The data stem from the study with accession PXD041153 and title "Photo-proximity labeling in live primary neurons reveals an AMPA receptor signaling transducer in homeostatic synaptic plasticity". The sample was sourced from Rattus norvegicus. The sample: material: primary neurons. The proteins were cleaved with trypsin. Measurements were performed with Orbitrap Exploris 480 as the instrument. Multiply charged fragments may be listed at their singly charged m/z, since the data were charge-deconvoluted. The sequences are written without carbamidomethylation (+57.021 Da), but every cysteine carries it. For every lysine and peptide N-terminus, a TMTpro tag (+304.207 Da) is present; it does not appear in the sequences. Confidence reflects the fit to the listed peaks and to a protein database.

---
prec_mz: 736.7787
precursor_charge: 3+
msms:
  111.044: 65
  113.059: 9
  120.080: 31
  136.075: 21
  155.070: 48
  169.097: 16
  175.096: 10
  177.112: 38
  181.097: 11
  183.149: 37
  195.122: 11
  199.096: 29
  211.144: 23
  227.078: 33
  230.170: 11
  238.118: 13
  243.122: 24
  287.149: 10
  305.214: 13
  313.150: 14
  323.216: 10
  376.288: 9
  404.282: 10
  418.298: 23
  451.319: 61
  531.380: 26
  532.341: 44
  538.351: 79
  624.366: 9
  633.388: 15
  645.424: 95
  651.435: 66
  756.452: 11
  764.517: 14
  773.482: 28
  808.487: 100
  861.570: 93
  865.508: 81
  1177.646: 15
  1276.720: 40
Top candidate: VQLYGPTNVAPIISK [99%]
Mods: only the fixed ones
Elemental formula: C90[13C]14H172N20[15N]4O27
Theoretical neutral mass: 2207.3175 Da
Precursor error: -1.5 ppm
Bonds covered: 12 of 14
Neutral mass: 2207.314 Da
Peaks accounted for: 136.075 [immonium Y]; 169.097 [internal AP]; 183.149 [internal PI-CO]; 211.144 [internal PI]; 305.214 [intact tag]; 313.150 [internal PTN]; 376.288 [a1+]; 404.282 [b1+]; 451.319 [y1+]; 532.341 [b2+]; 538.351 [y2+]; 645.424 [b3+]; 651.435 [y3+]; 764.517 [y4+]; 808.487 [b4+]; 861.570 [y5+]; 865.508 [b5+]; 1177.646 [b8+]; 1276.720 [b9+]